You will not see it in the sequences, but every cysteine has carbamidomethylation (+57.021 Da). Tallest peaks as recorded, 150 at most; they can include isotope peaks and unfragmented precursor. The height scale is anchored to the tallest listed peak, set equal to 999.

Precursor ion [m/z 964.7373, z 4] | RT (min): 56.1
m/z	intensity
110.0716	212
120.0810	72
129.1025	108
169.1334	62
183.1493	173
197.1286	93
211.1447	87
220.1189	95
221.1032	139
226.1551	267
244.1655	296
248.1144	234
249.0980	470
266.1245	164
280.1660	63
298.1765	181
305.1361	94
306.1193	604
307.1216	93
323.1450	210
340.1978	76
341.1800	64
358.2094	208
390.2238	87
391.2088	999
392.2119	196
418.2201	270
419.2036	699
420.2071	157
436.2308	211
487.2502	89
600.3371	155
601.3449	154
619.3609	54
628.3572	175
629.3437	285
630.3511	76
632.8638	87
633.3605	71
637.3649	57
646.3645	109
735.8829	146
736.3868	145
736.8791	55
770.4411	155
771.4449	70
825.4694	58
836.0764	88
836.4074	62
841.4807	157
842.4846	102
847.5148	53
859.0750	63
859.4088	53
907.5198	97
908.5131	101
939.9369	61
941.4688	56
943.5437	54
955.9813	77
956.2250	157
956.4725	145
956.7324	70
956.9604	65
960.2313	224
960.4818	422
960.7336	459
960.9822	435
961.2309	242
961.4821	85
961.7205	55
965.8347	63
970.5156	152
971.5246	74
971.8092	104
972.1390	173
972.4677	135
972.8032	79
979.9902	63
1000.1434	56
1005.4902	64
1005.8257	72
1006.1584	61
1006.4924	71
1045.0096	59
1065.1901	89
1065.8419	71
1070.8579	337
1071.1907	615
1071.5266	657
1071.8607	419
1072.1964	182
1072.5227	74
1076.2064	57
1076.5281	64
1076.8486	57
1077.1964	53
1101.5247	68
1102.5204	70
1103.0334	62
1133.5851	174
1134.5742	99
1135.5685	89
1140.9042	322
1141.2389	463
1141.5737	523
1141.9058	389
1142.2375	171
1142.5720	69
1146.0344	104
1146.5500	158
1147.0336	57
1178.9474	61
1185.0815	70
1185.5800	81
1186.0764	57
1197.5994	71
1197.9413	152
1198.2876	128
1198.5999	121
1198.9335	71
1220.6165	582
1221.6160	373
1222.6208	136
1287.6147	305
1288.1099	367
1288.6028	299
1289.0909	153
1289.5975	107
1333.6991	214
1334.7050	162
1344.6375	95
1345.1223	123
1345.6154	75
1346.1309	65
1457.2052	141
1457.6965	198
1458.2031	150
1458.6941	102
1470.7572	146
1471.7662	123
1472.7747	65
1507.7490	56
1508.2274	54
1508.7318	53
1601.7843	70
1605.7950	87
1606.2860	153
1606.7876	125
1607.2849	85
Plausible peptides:
1) QHGIPIPVTPKNPWSMDENLMHISYEAGILENPK | near certain, 99%
PTMs: none; Molecular formula: C173H267N45O51S2; Intensity explained: 76%; Bond coverage: 22 of 33; Taxon: Homo sapiens; Order taken from the database: Q1-H2, P5-I6, P7-V8, P10-K11, P13-W14, M16-L20, G28-I29, P33-K34
Peak assignments:
419.2036 b4-NH3
1071.5266 y28+++ iso2
1071.1907 y28+++ iso1
306.1193 b3-NH3
1220.6165 y11
1141.5737 y30+++ iso2
249.0980 b2-NH3
1141.2389 y30+++ iso1
960.7336 p-NH3++++ iso1
960.9822 p-NH3++++ iso2
960.4818 p-NH3++++
1071.8607 y28+++ iso3
1141.9058 y30+++ iso3
1221.6160 y11 iso1
1288.1099 y22++ iso1
1070.8579 y28+++
1140.9042 y30+++
1287.6147 y22++
1288.6028 y22++ iso2
244.1655 y2
629.3437 b6-NH3
418.2201 b4-H2O
226.1551 y2-H2O
961.2309 p-NH3++++ iso3
248.1144 b2-H2O
960.2313 p-H2O++++
1333.6991 y12
110.0716 imm H
436.2308 b4
323.1450 b3
358.2094 y3
1457.6965 y25++ iso1
298.1765 int. PVT
628.3572 b6-H2O
1133.5851 y10
183.1493 int. IP-CO
972.1390 y25+++ iso1
266.1245 b2
1334.7050 y12 iso1
420.2071 b4-NH3 iso1
841.4807 y8
770.4411 y7
600.3371 y5
1606.2860 y28++ iso1
1197.9413 y32+++ iso1
970.5156 y9
1458.2031 y25++ iso2
735.8829 y13++
1470.7572 y13
736.3868 y13++ iso1
1457.2052 y25++
1222.6208 y11 iso2
972.4677 y25+++ iso2
1606.7876 y28++ iso2
1471.7662 y13 iso1
646.3645 b6
129.1025 y1-H2O
1146.0344 y20++
971.8092 y25+++
842.4846 y8 iso1
1458.6941 y25++ iso3
1344.6375 y23++
305.1361 b3-H2O
307.1216 b3-NH3 iso1
197.1286 int. PV
487.2502 y4
211.1447 int. IP
632.8638 b12-H2O++
1605.7950 y28++
1607.2849 y28++ iso3
972.8032 y25+++ iso3
340.1978 y3-H2O
630.3511 b6-NH3 iso1
971.5246 y9 iso1
1005.8257 y26+++ iso1
1006.4924 y26+++ iso3
1197.5994 y32+++
633.3605 b12-H2O++ iso1
1601.7843 y14
1102.5204 y19++
771.4449 y7 iso1
1472.7747 y13 iso2
1005.4902 y26+++
341.1800 y3-NH3
280.1660 int. PVT-H2O
169.1334 int. PV-CO
1006.1584 y26+++ iso2
825.4694 b8-NH3
637.3649 int. PVTPKN
941.4688 b17-NH3++
1507.7490 y26++
1508.2274 b26++
943.5437 b9
1508.7318 b26++ iso1

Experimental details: Species: Homo sapiens. Protein cleavage by trypsin. Precursors were fragmented using HCD.